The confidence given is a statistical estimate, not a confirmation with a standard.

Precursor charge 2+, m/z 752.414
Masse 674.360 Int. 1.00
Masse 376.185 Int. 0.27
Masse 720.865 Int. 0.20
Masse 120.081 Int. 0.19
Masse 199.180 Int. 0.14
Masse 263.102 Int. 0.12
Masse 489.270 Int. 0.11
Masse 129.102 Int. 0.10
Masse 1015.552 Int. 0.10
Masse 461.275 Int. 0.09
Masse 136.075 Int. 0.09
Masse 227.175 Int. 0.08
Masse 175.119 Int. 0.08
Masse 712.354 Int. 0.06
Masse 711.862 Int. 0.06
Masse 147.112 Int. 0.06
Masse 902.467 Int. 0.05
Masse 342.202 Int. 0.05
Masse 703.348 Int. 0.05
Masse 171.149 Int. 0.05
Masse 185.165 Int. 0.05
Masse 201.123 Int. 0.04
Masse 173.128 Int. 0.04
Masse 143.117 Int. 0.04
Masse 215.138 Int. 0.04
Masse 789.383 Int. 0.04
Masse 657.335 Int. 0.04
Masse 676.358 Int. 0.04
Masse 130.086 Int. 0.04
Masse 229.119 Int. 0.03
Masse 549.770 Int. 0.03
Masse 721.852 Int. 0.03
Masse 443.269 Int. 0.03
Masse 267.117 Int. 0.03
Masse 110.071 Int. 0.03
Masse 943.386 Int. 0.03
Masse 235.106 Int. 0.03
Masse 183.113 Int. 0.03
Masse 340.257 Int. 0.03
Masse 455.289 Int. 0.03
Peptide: FDLIILDPPSFAR
Confidence in the match: 99%
Molecular formula: C72H110N16O19
Calculated monoisotopic mass: 1502.8133 Da
From protein: Methyltransferase (BATR1942_17120, A0ABM5M2P1)
Protein positions: 293-305
Organism: Bacillus atrophaeus
Residues the ladder does not order: F1-D2, P8-A12
Assigned peaks: F immonium = 120.081; y1 = 175.119; int. LI-CO = 199.180; int. DL-CO = 201.123; int. LI = 227.175; int. DL = 229.119; a2 = 235.106; b2 = 263.102; int. LII = 340.257; int. DLI = 342.202; b3 = 376.185; a4 = 461.275; b4 = 489.270; y6-NH3 = 657.335; y6 = 674.360; y7 = 789.383; y8 = 902.467; y9 = 1015.552

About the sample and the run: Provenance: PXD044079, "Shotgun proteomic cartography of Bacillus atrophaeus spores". The sample derives from Bacillus atrophaeus ATCC 9372. Sample conditions: strain: ATCC 9372; material: spores; extract: SDS-PAGE single band, trypsin digest. Digest: trypsin. The instrument was Q Exactive HF.